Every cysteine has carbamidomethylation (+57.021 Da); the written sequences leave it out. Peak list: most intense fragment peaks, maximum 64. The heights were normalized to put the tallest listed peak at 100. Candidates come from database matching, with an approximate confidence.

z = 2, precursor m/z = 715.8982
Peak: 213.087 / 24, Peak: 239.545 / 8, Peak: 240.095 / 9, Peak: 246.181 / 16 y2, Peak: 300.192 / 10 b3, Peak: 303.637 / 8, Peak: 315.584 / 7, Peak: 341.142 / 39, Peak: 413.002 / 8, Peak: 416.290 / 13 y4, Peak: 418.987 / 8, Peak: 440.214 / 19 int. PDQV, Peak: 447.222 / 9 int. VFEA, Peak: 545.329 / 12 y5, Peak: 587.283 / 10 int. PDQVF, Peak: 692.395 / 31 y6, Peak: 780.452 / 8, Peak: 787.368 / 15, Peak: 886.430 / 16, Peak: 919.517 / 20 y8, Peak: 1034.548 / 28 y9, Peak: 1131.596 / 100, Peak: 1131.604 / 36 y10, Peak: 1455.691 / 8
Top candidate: SVLPDQVFEAVVK
P(correct): 0.99
Error: +0.1 ppm | Residues whose order the peaks leave open: S1-L3, Q6-V7, A10-V11, V12-K13

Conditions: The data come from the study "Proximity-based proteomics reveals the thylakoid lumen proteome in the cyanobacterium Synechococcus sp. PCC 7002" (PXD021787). The study covers Synechococcus sp. and Picosynechococcus sp. PCC 7002. Sample details: strain: PCC 7002; material: cells; medium: A+ medium, 37 °C, continuous light; treatment: biotin-phenol 2.5 mM 30 min then H2O2 10 mM 1 min (APEX2 labelling); extract: streptavidin enrichment of biotinylated proteins, on-bead trypsin digest. Proteins were subjected to digestion with trypsin. The peptides were measured on Q Exactive HF-X. Peaks come from MaxQuant's processed lists, in which most multiply charged fragments are given as 1+.